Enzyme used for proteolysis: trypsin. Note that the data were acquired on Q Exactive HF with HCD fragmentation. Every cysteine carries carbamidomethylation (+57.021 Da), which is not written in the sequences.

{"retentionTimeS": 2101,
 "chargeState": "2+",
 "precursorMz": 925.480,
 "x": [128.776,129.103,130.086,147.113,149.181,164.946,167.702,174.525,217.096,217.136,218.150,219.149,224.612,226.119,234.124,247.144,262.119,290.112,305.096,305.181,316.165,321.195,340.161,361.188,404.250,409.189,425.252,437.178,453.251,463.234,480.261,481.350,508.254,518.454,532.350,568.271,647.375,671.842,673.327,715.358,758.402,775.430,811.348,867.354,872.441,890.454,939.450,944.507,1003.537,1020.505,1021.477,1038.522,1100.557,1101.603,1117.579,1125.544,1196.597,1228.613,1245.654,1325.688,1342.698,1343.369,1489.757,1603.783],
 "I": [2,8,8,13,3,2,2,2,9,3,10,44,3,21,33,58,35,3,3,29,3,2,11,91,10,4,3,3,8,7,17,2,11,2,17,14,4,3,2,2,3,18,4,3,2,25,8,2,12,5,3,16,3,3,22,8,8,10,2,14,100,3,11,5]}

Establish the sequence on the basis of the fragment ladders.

The precursor at m/z 925.480, charge 2+, has a neutral mass of 1848.945 Da.

y ladder from the C-terminus, baseline water + proton = 19.018:
y1 147.113: +128.095 = K
y2 218.150: +71.037 = A
y3 305.181: +87.031 = S
y4 404.250: +99.069 = V
y5 532.350: +128.100 = K
y6 647.375: +115.025 = D
y7 775.430: +128.055 = Q
y8 890.454: +115.024 = D
y9 1003.537: +113.083 = L/I
y10 1117.579: +114.042 = N
y11 1245.654: +128.075 = Q
y12 1342.698: +97.044 = P
y13 1489.757: +147.059 = F
y14 1603.783: +114.026 = N
From the last y ion to the whole peptide (MH+): 246.17 = residues not identified by this step

Here is the b series, read from the N-terminus and starting from a proton (1.007):
b2 247.144: +246.137 = maybe F + V; order not shown
b3 361.188: +114.044 = N
b4 508.254: +147.066 = F

Putting the steps together: (246.137 Da)NFPQNLDQDKVSAK. This is not a full sequence. L stands for leucine or isoleucine, which have the same mass.

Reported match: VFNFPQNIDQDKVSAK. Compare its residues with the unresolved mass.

VF accounts for the 246.137 gap (calc. 246.137).
Calculated mass 1848.937 Da; observed 1848.945 Da.

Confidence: 99%
Identified fragments:
m/z 147.113: y1
m/z 218.150: y2
m/z 305.181: y3
m/z 404.250: y4
m/z 532.350: y5
m/z 647.375: y6
m/z 775.430: y7
m/z 890.454: y8
m/z 1003.537: y9
m/z 1117.579: y10
m/z 1245.654: y11
m/z 1342.698: y12
m/z 671.842: y12^2+
m/z 1489.757: y13
m/z 1603.783: y14
m/z 247.144: b2
m/z 361.188: b3
m/z 508.254: b4
m/z 129.103: y1-H2O
m/z 130.086: y1-NH3
m/z 758.402: y7-NH3
m/z 872.441: y8-H2O
m/z 1100.557: y10-NH3
m/z 1228.613: y11-NH3
m/z 1325.688: y12-NH3
m/z 715.358: b6-H2O
m/z 219.149: a2
m/z 480.261: a4
m/z 226.119: PQ internal
m/z 234.124: FN-CO internal
m/z 262.119: FN internal
m/z 340.161: PQN internal
m/z 409.189: FNF internal
m/z 568.271: PQNID internal